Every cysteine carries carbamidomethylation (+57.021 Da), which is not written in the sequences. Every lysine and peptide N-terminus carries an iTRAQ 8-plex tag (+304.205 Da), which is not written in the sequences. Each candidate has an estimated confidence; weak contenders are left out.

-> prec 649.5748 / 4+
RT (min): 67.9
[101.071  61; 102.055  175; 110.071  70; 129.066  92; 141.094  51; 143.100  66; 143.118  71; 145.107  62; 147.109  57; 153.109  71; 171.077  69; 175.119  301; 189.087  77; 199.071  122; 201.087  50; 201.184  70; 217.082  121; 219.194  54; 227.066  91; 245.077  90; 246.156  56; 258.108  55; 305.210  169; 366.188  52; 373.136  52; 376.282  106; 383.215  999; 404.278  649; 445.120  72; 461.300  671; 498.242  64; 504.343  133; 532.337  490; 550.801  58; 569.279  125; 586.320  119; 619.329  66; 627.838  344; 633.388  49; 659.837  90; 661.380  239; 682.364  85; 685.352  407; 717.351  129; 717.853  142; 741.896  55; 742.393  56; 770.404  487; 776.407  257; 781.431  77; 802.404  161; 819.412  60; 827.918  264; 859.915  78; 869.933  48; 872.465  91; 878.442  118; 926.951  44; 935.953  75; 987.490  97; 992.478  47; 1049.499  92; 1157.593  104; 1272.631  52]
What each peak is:
ion	m/z
y1 +R	175.119
y2 +A	246.156
y3 +H	383.215
y4 +D	498.242
y5 +A	569.279
y6 +L	682.364
y7 +V	781.431
y9^2 +YR	550.801
y10^2 +A	586.320
y11^2 +M(+15.99)	659.837
y12^2 +D	717.351
y14^2 +GI	802.404
y15^2 +D	859.915
b1 +V	404.278
b2 +G	461.300
b3 +A	532.337
b4 +E	661.380
b5 +D	776.407
b7 +TD	992.478
b8 +G	1049.499
y3-17	366.188
y11-64^2	627.838
y12-64^2	685.352
y14-64^2	770.404
y15-64^2	827.918
a1	376.282
a3	504.343
a4	633.388
internal GA-28	101.071
internal GA	129.066
internal DT-28	189.087
internal DT-18	199.071
internal AE	201.087
internal DT	217.082
internal ED-18	227.066
internal ED	245.077
internal GAE	258.108
internal GAED	373.136
imm(E)	102.055
imm(H)	110.071
tag ion	305.210
y12^2 isotope	717.853
Top hit: VGAEDTDGIDM(+15.99)AYRVLADHAR
Probability: 99%
Modifications: oxidation on M11
Chemical formula: C102[13C]7H175N32[15N]O38S
Monoisotopic mass: 2594.2702 Da
Precursor mass error: -0.0 ppm
Cleavages seen: 19 of 20
From protein: Alanine--tRNA ligase, cytoplasmic (Aars1, P50475)
Residues: 283-303
Stretches of unproven order: Y13-R14

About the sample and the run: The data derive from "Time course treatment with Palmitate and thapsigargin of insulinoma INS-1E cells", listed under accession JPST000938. Sample species: Rattus rattus. Proteins digested, iTRAQ 8-plex labelled, pooled, fractionated by liquid chromatography (fractions each run separately), analysed by LC-MS/MS on LTQ Orbitrap Velos. Sample conditions: material: INS-1E insulinoma cells; strain: INS-1E. Enzyme used for proteolysis: trypsin. The mass spectrometer used was LTQ Orbitrap Velos, with HCD as the fragmentation method.